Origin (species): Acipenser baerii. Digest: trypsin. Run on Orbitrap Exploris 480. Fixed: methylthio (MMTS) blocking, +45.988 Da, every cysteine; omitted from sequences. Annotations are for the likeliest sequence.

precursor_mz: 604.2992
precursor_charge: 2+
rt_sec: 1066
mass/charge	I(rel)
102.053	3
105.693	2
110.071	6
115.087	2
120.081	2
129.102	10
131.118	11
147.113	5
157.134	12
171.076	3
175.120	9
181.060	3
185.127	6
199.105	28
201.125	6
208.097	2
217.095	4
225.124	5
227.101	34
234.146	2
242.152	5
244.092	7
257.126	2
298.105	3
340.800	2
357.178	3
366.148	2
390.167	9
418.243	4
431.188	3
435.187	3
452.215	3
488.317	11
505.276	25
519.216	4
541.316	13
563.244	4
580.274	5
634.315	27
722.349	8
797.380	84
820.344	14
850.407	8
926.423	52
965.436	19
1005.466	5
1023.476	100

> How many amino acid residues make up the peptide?
The peptide is 11 residues long.

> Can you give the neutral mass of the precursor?
Taking the proton mass 1.00728 off the m/z and then multiplying by 2 gives 1206.584 Da.

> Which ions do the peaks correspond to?
y1 175.120 | y4 418.243 | y5 505.276 | y6 634.315 | y7 797.380 | y8 926.423 | y9 1023.476 | b2 185.127 | y9-H2O 1005.466 | a2 157.134 | internal PEY 390.167

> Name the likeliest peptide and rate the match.
  LAPEYESAATR, high

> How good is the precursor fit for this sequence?
-3.5 ppm, based on a calculated m/z of 604.3013.